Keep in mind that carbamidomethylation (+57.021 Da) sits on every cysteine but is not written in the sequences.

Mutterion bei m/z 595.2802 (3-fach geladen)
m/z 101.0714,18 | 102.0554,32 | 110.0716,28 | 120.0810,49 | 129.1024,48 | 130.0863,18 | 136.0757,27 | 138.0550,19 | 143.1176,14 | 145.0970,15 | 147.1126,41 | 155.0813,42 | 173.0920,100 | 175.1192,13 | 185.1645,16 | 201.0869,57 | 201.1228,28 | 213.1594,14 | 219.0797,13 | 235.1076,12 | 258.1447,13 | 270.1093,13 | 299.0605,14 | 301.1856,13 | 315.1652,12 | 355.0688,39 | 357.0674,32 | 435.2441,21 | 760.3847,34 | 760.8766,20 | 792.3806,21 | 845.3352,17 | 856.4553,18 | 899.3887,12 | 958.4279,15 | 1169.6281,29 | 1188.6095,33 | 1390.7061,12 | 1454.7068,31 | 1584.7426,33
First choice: AEEGQRTINDFTM(ox)QK
P(correct): 0.90
Runners-up: none close
Formula: C73H118N22O28S | Precursor error: -1.1 ppm | Matched intensity: 44% | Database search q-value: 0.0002 | Measured neutral mass: 1782.819 Da | Residues whose order the peaks leave open: A1-E2, G4-I8, N9-Q14
Peak identities: y1 at 147.1126, y7 at 899.3887, y12 at 1454.7068, y13++ at 792.3806, b2 at 201.0869, y1-H2O at 129.1024, y1-NH3 at 130.0863, y2-NH3 at 258.1447, y12-CH4SO at 1390.7061, a2 at 173.0920, Imm-Q at 101.0714, Imm-E at 102.0554, Imm-F at 120.0810

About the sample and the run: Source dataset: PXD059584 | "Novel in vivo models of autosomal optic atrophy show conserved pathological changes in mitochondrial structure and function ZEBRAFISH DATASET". Derived from Danio rerio. Sample conditions: material: larval heads. The protease used was trypsin. Note that the instrument was Q Exactive. Multiply charged fragments may be listed at their singly charged m/z, since the data were charge-deconvoluted.